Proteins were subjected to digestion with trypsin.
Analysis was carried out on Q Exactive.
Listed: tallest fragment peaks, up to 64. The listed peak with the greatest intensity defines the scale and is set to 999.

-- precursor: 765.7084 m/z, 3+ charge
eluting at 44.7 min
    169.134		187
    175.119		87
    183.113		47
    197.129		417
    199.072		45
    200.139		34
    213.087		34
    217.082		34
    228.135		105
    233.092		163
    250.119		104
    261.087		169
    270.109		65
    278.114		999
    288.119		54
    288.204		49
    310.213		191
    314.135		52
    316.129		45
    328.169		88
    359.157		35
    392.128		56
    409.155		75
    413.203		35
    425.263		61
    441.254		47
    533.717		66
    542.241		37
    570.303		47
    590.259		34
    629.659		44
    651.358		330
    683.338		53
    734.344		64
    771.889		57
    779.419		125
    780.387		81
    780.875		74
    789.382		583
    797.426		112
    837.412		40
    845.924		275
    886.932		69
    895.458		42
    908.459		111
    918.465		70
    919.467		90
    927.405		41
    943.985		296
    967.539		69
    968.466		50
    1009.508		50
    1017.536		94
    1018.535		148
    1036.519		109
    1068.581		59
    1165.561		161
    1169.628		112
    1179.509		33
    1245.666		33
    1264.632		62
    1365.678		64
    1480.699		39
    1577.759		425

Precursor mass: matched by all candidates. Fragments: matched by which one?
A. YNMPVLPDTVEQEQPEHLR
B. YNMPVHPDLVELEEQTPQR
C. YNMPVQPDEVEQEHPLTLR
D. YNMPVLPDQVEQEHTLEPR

Option: A; peptide: YNMPVLPDTVEQEQPEHLR. A count of matched b and y ions gives 20 for A, 7 for B, 8 for C and 12 for D.

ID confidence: 0.99
Peaks accounted for: 169.134 = internal PV-CO; 175.119 = y1; 197.129 = internal PV; 199.072 = internal DT-H2O; 213.087 = internal PD; 217.082 = internal DT; 250.119 = a2; 261.087 = b2-NH3; 278.114 = b2; 288.204 = y2; 310.213 = internal PVL; 314.135 = internal PDT; 328.169 = internal MPV; 392.128 = b3-NH3; 409.155 = b3; 413.203 = internal PDTV; 425.263 = y3; 441.254 = internal MPVL; 542.241 = internal PDTVE; 629.659 = y16(3+); 651.358 = y5; 683.338 = y11(2+); 779.419 = y6; 780.875 = y13-NH3(2+); 789.382 = y13(2+); 837.412 = y14-NH3(2+); 845.924 = y14(2+); 895.458 = y15(2+); 908.459 = y7; 943.985 = y16(2+); 1009.508 = y17(2+); 1036.519 = y8; 1165.561 = y9; 1264.632 = y10; 1365.678 = y11; 1480.699 = y12; 1577.759 = y13